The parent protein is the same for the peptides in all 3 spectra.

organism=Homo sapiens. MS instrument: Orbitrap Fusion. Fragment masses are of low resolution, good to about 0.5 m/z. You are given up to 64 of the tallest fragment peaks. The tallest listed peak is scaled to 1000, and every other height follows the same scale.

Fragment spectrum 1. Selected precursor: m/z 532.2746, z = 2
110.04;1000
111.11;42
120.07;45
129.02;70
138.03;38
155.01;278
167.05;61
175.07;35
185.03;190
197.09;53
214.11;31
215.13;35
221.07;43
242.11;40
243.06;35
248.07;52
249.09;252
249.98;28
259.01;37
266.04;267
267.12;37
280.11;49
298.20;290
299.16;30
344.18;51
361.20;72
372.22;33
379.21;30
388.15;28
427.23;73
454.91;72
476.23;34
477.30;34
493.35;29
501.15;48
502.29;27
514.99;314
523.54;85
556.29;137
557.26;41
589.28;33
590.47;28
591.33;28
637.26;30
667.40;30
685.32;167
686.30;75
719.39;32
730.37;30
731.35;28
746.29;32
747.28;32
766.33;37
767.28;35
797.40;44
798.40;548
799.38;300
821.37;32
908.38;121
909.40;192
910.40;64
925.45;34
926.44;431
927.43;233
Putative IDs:
1. HQLEEELR(+10.01)	confident
Marked peaks:
y6	798.40
y7	926.44
y6 iso1	799.38
y2	298.20
b2	266.04
b2-NH3	249.09
y7 iso1	927.43
y7-NH3	909.40
y1	185.03
y5	685.32
y4	556.29
y7-H2O	908.38
p-H2O++	523.54
y5 iso1	686.30
y3	427.23
b3-H2O	361.20
y7-NH3 iso1	910.40
y1-H2O	167.05
b2-H2O	248.07
y4 iso1	557.26
b6	766.33
b3	379.21
b5	637.26
y5-H2O	667.40

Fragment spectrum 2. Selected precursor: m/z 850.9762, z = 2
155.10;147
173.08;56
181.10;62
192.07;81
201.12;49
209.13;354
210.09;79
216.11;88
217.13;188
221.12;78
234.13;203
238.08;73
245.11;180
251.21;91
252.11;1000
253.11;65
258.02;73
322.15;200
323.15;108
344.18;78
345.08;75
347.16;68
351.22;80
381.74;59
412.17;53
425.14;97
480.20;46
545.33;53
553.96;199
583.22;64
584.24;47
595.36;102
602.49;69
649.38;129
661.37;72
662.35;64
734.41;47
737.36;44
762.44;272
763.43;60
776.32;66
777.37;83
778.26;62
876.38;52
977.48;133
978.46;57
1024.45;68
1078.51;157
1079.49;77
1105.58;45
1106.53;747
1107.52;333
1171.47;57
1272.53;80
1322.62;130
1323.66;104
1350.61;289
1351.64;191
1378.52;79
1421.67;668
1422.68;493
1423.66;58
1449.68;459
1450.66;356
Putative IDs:
1. AR(+10.01)PNTVISQEPFVPK(+8.01)	confident
Marked peaks:
y2	252.11
b10	1106.53
b13	1449.68
b13 iso1	1450.66
b10 iso1	1107.52
b12	1350.61
b7	762.44
y2-H2O	234.13
b10++	553.96
b12 iso1	1351.64
a10	1078.51
y1	155.10
b9	977.48
a12	1322.62
b6	649.38
y5	595.36
b8++	425.14
y3	351.22
b2-NH3	221.12
b2	238.08
b7 iso1	763.43
b9 iso1	978.46
a7	734.41

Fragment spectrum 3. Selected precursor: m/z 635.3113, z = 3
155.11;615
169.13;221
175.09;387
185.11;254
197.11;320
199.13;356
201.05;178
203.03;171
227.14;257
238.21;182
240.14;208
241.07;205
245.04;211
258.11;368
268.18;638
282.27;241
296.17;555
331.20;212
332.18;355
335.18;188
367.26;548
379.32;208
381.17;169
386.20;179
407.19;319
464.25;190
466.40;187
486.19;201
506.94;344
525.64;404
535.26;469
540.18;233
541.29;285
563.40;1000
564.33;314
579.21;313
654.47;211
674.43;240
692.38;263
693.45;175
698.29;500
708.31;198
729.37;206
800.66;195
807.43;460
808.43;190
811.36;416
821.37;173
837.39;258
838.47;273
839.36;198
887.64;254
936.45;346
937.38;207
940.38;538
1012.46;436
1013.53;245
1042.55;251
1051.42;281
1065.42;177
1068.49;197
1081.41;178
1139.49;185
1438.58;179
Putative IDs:
1. MPTK(+8.01)EDEEEDEPVVIK(+8.01)	confident
Marked peaks:
y5	563.40
y2	268.18
y1	155.11
y3	367.26
y7	807.43
a7	811.36
y13+++	525.64
y8	936.45
y5 iso1	564.33
y14++	838.47
y6	692.38
y5++	282.27
y6-H2O	674.43
b9-H2O++	540.18
y8 iso1	937.38
y7 iso1	808.43
y4	466.40
b12 or y12	1438.58
a2	201.05
y9	1065.42
b7-H2O	821.37

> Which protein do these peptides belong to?
Targeting protein for Xklp2 (TPX2, Q9ULW0).

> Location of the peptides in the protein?
MPTKEDEEEDEPVVIK (497-512), HQLEEELR (610-617), ARPNTVISQEPFVPK (627-641).

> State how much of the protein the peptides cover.
39 of 747 residues, which is 5%.